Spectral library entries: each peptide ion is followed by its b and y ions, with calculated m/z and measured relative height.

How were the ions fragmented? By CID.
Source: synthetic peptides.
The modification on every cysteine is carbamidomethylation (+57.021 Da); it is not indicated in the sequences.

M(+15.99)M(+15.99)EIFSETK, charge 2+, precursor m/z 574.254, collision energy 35
<peaks>
1) 248.160: 34 y2
2) 295.078: 34 b2
3) 377.203: 8 y3
4) 424.121: 24 b3
5) 427.219: 1 y7^2
6) 464.235: 56 y4
7) 500.736: 8 y8^2
8) 537.205: 43 b4
9) 611.304: 100 y5
10) 684.273: 20 b5
11) 724.388: 99 y6
12) 771.305: 4 b6
13) 853.430: 99 y7
14) 900.348: 24 b7
15) 1000.466: 9 y8
16) 1001.395: 9 b8
</peaks>

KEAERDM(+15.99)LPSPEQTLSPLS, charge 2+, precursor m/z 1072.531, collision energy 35
<peaks>
1) 316.187: 4 y3
2) 329.182: 1 b3
3) 403.219: 6 y4
4) 458.225: 2 b4
5) 516.303: 2 y5
6) 587.282: 1 b10^2
7) 614.326: 5 b5
8) 617.350: 1 y6
9) 635.808: 1 b11^2
10) 700.330: 2 b12^2
11) 729.353: 30 b6
12) 745.409: 7 y7
13) 764.359: 2 b13^2
14) 814.883: 8 b14^2
15) 871.425: 38 b15^2
16) 874.452: 13 y8
17) 876.388: 11 b7
18) 908.443: 3 y16^2
19) 914.941: 100 b16^2
20) 943.962: 3 y17^2
21) 963.467: 9 b17^2
22) 971.504: 32 y9
23) 989.472: 68 b8
24) 1008.483: 4 y18^2
25) 1020.009: 94 b18^2
26) 1058.536: 3 y10
27) 1086.525: 4 b9
28) 1155.589: 79 y11
29) 1173.557: 17 b10
30) 1268.673: 11 y12
31) 1270.610: 2 b11
32) 1399.652: 18 b12
33) 1415.709: 12 y13
34) 1527.711: 11 b13
35) 1530.736: 2 y14
36) 1628.758: 2 b14
37) 1686.837: 5 y15
38) 1741.843: 14 b15
39) 1815.879: 2 y16
40) 1828.875: 10 b16
41) 1886.916: 2 y17
</peaks>

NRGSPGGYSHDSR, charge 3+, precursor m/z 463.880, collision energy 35
<peaks>
1) 136.079: 3 b2^2
2) 164.590: 1 b3^2
3) 175.119: 4 y1
4) 189.093: 1 y3^2
5) 208.106: 2 b4^2
6) 256.632: 1 b5^2
7) 257.622: 13 y4^2
8) 262.151: 52 y2
9) 271.151: 2 b2
10) 285.143: 2 b6^2
11) 301.138: 13 y5^2
12) 313.654: 4 b7^2
13) 328.173: 5 b3
14) 377.178: 14 y3
15) 382.670: 7 y6^2
16) 395.186: 8 b8^2
17) 411.180: 7 y7^2
18) 415.205: 12 b4
19) 438.702: 10 b9^2
20) 439.691: 4 y8^2
21) 488.218: 6 y9^2
22) 507.231: 5 b10^2
23) 512.258: 1 b5
24) 514.237: 19 y4
25) 531.734: 4 y10^2
26) 560.244: 5 y11^2
27) 564.745: 100 b11^2
28) 569.279: 7 b6
29) 601.269: 23 y5
30) 608.260: 6 b12^2
31) 626.300: 19 b7
32) 638.295: 3 y12^2
33) 764.332: 2 y6
34) 789.364: 11 b8
35) 821.354: 2 y7
36) 876.396: 6 b9
37) 878.375: 2 y8
</peaks>

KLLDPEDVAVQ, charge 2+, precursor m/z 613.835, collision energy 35
<peaks>
1) 242.186: 1 b2
2) 246.145: 28 y2
3) 284.179: 1 b5^2
4) 317.182: 12 y3
5) 348.700: 1 b6^2
6) 355.270: 12 b3
7) 406.213: 1 b7^2
8) 416.250: 6 y4
9) 455.748: 3 b8^2
10) 470.297: 45 b4
11) 491.266: 32 b9^2
12) 531.277: 4 y5
13) 540.800: 100 b10^2
14) 567.350: 1 b5
15) 660.320: 1 y6
16) 696.393: 5 b6
17) 757.373: 39 y7
18) 811.420: 11 b7
19) 872.400: 14 y8
20) 910.488: 49 b8
21) 981.525: 78 b9
22) 985.484: 2 y9
23) 1098.568: 1 y10
</peaks>

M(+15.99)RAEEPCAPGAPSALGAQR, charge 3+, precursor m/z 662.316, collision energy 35
<peaks>
1) 216.122: 1 y4^2
2) 272.664: 1 y5^2
3) 303.178: 1 y2
4) 304.144: 1 b2
5) 308.182: 1 y6^2
6) 317.137: 1 b5^2
7) 351.698: 1 y7^2
8) 374.215: 2 y3
9) 375.181: 1 b3
10) 400.225: 20 y8^2
11) 431.236: 8 y4
12) 435.743: 14 y9^2
13) 445.678: 5 b7^2
14) 481.197: 36 b8^2
15) 504.223: 2 b4
16) 512.780: 68 y11^2
17) 529.723: 6 b9^2
18) 544.320: 6 y5
19) 548.299: 12 y12^2
20) 558.234: 8 b10^2
21) 593.753: 100 b11^2
22) 615.357: 4 y6
23) 628.314: 1 y13^2
24) 633.266: 9 b5
25) 642.279: 3 b12^2
26) 676.841: 10 y14^2
27) 685.795: 1 b13^2
28) 702.389: 3 y7
29) 721.314: 5 b14^2
30) 730.319: 1 b6
31) 777.856: 14 b15^2
32) 799.442: 61 y8
33) 806.366: 3 b16^2
34) 841.885: 3 b17^2
35) 870.479: 4 y9
36) 890.349: 4 b7
37) 905.914: 3 b18^2
38) 927.501: 4 y10
39) 961.387: 43 b8
40) 1024.553: 24 y11
41) 1058.439: 1 b9
42) 1095.591: 1 y12
43) 1115.461: 1 b10
44) 1186.498: 7 b11
</peaks>